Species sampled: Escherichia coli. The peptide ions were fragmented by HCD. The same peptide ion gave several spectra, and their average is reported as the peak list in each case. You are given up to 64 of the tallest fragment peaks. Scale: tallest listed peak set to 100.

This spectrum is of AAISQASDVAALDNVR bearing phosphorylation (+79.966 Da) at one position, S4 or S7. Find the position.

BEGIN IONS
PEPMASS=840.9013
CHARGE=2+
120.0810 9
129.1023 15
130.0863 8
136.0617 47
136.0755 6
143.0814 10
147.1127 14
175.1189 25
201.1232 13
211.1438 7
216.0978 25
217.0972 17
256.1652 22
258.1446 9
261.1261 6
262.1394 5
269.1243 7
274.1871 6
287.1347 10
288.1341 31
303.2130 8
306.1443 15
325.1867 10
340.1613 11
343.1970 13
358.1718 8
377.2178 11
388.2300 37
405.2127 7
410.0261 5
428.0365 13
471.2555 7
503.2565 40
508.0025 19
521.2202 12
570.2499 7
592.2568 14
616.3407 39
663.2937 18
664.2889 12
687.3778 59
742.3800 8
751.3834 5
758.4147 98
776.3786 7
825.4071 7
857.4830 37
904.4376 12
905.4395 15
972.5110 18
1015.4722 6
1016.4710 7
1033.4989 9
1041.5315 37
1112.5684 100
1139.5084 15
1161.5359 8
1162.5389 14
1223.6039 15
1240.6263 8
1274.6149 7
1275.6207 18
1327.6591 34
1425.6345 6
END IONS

Checked against b4 at 343.1970, b5 at 471.2555 and y10 at 1139.5084: S7 fits, no fit for S4. Site = S7; peptide = AAISQAS[Phospho]DVAALDNVR.

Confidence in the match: confident
Assigned peaks: 175.1189 is y1 | 274.1871 is y2 | 388.2300 is y3 | 503.2565 is y4 | 616.3407 is y5 | 687.3778 is y6 | 758.4147 is y7 | 857.4830 is y8 | 972.5110 is y9 | 1139.5084 is y10 | 1425.6345 is y13 | 143.0814 is b2 | 256.1652 is b3 | 343.1970 is b4 | 471.2555 is b5 | 1041.5315 is y10-H3PO4 | 1112.5684 is y11-H3PO4 | 1240.6263 is y12-H3PO4 | 1327.6591 is y13-H3PO4 | 325.1867 is b4-H2O | 825.4071 is b9-H3PO4 | 201.1232 is int IS | 216.0978 is int SQ | 269.1243 is int SQA-H2O | 287.1347 is int SQA